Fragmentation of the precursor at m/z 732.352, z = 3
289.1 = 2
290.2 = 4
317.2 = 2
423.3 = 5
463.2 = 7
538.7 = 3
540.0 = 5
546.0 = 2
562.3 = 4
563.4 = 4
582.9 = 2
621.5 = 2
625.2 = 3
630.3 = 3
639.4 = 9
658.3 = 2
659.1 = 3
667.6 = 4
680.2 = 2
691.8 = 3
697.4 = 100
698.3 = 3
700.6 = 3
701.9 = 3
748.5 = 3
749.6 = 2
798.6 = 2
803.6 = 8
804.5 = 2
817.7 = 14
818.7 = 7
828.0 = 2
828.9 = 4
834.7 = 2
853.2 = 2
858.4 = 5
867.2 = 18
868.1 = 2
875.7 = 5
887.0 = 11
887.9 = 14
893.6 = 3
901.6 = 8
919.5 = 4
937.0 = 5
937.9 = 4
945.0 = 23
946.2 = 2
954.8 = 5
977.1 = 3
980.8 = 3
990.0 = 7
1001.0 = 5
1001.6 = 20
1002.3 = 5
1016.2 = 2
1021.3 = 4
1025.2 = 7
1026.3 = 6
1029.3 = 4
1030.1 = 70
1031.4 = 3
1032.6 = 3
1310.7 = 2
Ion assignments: 867.2 b15²⁺ | 817.7 b14²⁺ | 887.0 y15²⁺ | 463.2 y4 | 423.3 b4 | 1001.0 y17²⁺ | 562.3 y5 | 919.5 y8 | 290.2 b3-H2O | 1032.6 y9 | 289.1 y3
Putative IDs:
  HGLDNYRGYSLGNWVC[+71.0371]AAK | likely, 75%
Precursor neutral mass: 2194.034 Da

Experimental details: The sample derives from Gallus gallus. Recorded for this sample: strain: Lohmann Tradition laying hens; material: egg vitelline membrane; time: 28 days storage; treatment: storage at 4 °C. Protease for the digest: trypsin. Acquired on LTQ Orbitrap Velos. Fragment tolerance: 0.5 m/z.